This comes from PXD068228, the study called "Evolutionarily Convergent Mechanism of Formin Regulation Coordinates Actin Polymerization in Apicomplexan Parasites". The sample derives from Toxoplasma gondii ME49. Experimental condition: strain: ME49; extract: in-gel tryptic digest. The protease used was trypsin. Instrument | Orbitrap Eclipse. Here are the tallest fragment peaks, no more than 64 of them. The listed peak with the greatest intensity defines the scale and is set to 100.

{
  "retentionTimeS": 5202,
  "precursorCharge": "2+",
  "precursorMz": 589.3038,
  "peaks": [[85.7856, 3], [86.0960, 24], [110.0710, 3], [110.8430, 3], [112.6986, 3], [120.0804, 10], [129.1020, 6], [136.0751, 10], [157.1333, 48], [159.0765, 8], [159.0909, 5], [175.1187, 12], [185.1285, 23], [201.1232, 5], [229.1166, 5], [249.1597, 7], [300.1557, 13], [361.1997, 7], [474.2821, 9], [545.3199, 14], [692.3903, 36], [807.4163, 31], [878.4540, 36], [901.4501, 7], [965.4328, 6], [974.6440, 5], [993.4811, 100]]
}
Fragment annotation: 993.48 y8 | 157.13 a2 | 878.45 y7 | 692.39 y5 | 807.42 y6 | 86.10 immonium L/I | 185.13 b2 | 545.32 y4 | 300.16 b3 | 175.12 y1 | 120.08 immonium F | 474.28 y3 | 361.20 y2 | 229.12 int(LD) | 201.12 int(LD-CO) | 159.09 immonium W
Likeliest peptide: ALDADFALWR (0.99)
Modified residues: none
Molecular formula: C55H80N14O15
Share of listed intensity explained: 86%
Bond coverage: 8 of 9
Species: Toxoplasma gondii
Precursor neutral mass: 1176.593 Da
Stretches of unproven order: A1-L2